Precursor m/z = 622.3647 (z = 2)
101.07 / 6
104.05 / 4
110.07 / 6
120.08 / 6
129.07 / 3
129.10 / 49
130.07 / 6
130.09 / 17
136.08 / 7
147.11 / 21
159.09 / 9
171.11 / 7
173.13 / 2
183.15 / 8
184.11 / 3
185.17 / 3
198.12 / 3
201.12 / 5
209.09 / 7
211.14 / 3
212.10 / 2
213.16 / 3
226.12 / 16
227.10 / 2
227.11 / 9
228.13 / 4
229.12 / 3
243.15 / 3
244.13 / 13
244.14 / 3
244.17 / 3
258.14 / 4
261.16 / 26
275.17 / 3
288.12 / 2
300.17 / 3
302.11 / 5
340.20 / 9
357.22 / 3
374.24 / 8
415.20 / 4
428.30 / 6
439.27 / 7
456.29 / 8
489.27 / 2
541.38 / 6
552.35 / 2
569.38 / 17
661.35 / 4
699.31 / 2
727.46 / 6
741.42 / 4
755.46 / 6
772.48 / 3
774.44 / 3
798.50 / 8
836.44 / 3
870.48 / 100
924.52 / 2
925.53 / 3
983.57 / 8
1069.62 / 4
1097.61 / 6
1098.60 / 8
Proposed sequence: SRLVLWDINK
How sure: 0.99
Also possible: none found
Calculated mass: 1242.7085 Da | Precursor error: +5.1 ppm | Explained intensity: 72% | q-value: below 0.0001 | From protein: 17-beta-hydroxysteroid dehydrogenase 13 (Hsd17b13, Q8VCR2) | Residues: 61-70 | Observed mass: 1242.715 Da
Marked peaks:
870.48 b7
129.10 y1-H2O
261.16 y2
147.11 y1
569.38 b5
130.09 y1-NH3
244.13 y2-NH3
159.09 immonium W
340.20 b3-NH3
227.11 b2-NH3
983.57 b8
374.24 y3
456.29 b4
439.27 b4-NH3
727.46 a6
755.46 b6
428.30 a4
541.38 a5
1097.61 b9
302.11 int. WD
201.12 int. DI-CO
415.20 int. LWD
228.13 int. IN
1069.62 a9
229.12 int. DI
185.17 int. LV-CO
243.15 y2-H2O
244.14 b2
300.17 int. LW
213.16 int. LV
357.22 b3
489.27 y4
552.35 b5-NH3

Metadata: Biological source: Mus musculus. The study measures protein turnover and expression of intestinal epithelial cell proteins in mice by in vivo stable isotope labelling over time. Five intestinal segments are compared, and germ-free mice are compared with conventionally raised mice. Conditions of this sample: fraction: SAX fraction pH 11. Protease for the digest: trypsin. The technique used to fragment the peptides was HCD.